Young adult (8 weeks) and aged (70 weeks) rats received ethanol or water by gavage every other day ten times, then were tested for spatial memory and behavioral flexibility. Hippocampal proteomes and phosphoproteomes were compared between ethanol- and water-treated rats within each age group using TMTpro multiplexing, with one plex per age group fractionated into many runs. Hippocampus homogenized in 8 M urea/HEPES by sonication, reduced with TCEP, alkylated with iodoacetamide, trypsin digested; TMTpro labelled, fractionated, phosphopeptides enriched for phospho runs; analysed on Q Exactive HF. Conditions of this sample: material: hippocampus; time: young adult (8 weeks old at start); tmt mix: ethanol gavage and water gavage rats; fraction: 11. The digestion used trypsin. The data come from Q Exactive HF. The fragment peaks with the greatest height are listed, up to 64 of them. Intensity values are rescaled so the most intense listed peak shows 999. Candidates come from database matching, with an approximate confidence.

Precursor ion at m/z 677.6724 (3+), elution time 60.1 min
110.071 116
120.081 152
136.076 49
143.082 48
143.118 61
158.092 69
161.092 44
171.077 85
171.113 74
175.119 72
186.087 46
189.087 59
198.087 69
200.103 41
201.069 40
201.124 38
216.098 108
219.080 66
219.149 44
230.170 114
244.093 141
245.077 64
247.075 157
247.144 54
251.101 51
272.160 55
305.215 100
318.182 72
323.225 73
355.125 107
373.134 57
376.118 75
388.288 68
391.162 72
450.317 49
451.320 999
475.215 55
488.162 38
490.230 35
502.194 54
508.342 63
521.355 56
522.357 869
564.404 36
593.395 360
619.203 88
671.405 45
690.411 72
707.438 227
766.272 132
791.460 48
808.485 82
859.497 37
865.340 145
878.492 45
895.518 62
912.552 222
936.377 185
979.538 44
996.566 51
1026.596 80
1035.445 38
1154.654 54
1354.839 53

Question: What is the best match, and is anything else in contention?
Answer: {"MDENEFVAVTSTNAAK[TMTpro]": "99%"}

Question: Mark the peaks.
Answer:
120.08,F immonium
143.08,int. AA
143.12,int. VA-CO
158.09,int. NA-CO
161.09,int. TS-CO
171.08,int. TS-H2O
171.11,int. VA
186.09,int. NA
189.09,int. TS
198.09,int. TN-H2O
201.12,int. VT
216.10,int. TN
219.08,a2+
219.15,int. FV-CO
244.09,int. EN
245.08,int. DE
247.08,b2+
247.14,int. FV
272.16,int. AVT
305.22,tag ion
318.18,int. FVA
355.13,int. ENE-H2O
373.13,int. ENE
376.12,b3+
391.16,int. NEF
451.32,y1+
488.16,int. DENE
490.23,int. NEFV
522.36,y2+
593.40,y3+
619.20,b5+
690.41,y4-NH3+
707.44,y4+
766.27,b6+
791.46,y5-NH3+
808.49,y5+
865.34,b7+
878.49,y6-NH3+
895.52,y6+
936.38,b8+
979.54,y7-NH3+
996.57,y7+
1035.45,b9+

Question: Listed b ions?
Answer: b2, b3, b5, b6, b7, b8 and b9.

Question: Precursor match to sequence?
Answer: Calculated m/z: 677.6723; error: +0.1 ppm.

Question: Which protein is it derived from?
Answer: Dihydropyrimidinase-related protein 4 (Dpysl4, Q62951), residues 367 to 382.

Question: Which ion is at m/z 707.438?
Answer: What appears at m/z 707.438 is y4+, namely the last 4 residues (NAAK), charge 1+.